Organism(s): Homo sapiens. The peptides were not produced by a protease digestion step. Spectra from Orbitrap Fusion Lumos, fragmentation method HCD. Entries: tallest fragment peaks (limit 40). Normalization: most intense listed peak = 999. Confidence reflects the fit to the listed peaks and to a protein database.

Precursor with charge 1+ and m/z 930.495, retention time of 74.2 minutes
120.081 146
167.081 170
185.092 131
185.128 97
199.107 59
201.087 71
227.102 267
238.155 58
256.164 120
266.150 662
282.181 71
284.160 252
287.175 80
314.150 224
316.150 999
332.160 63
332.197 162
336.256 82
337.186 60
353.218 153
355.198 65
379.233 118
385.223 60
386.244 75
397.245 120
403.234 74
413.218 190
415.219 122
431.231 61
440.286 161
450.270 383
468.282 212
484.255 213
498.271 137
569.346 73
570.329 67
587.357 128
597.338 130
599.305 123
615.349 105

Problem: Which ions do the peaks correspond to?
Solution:
y3 316.150
y4 415.219
y6 599.305
b2 185.128
b3 332.197
b6 615.349
y2-H2O 201.087
b5-H2O 498.271
b6-H2O 597.338
a6 587.357
int. PSV-H2O 266.150
int. PSV 284.160
int. FPS-H2O 314.150
int. FPS 332.160
int. FPSV 431.231
imm(F) 120.081

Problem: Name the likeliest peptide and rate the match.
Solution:
1. IAFPSVPEA - 98%

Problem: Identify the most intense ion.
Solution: It is y3 at m/z 316.150: the last 3 residues (PEA), charge 1+.

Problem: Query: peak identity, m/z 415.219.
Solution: Peak at m/z 415.219, assigned y4: the last 4 residues (VPEA), charge 1+.

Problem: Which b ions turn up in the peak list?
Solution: b2, b3 and b6.

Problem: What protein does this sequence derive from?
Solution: Immunoglobulin superfamily member 6 (IGSF6, O95976), residues 120 to 128.